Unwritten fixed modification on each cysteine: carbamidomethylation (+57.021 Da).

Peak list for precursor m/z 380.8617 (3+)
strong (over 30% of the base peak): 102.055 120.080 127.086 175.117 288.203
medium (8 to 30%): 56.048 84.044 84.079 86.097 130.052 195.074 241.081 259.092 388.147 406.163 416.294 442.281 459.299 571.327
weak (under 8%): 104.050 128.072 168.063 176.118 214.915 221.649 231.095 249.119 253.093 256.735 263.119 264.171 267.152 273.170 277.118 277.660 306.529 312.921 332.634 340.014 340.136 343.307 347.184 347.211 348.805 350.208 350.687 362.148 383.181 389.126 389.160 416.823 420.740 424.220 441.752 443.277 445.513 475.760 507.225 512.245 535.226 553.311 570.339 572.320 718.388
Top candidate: EEFFEK[Carbamyl]IR - fairly high, 90%
Formula: C52H77N13O16
Monoisotopic mass: 1139.5611 Da
Error: +1.9 ppm
Intensity explained: 58%
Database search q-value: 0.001
Source protein: NADH dehydrogenase, subunit CD (Ubiquinone) (nuoCD, I3R386)
Order taken from the database: F4-E5
Marked peaks: 120.080 (immonium F) | 102.055 (a1) | 288.203 (y2) | 175.117 (y1) | 442.281 (y3-NH3) | 86.097 (immonium L/I) | 84.044 (immonium E-H2O) | 259.092 (b2) | 571.327 (y4-NH3) | 406.163 (b3) | 388.147 (b3-H2O) | 459.299 (y3) | 241.081 (b2-H2O) | 718.388 (y5-NH3) | 535.226 (b4-H2O) | 277.118 (int. EF) | 231.095 (a2) | 441.752 (y6^2) | 570.339 (y4-H2O)

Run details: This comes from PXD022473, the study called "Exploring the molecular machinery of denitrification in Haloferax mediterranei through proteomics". Taxon: Haloferax mediterranei ATCC 33500. Conditions of this sample: strain: R-4 (ATCC 33500); material: membrane fraction (detergent micelles); genotype: wild type; treatment: anaerobic with 50 mM nitrate (denitrifying); time: 6 days anaerobic incubation; medium: 20% salt water with 0.5% yeast extract; extract: Triton X-100 solubilised membrane proteins; method: reversed-phase peptide LC, positive ESI QTOF, Auto MS/MS. The proteins had been digested by trypsin. The fragments were produced by CID.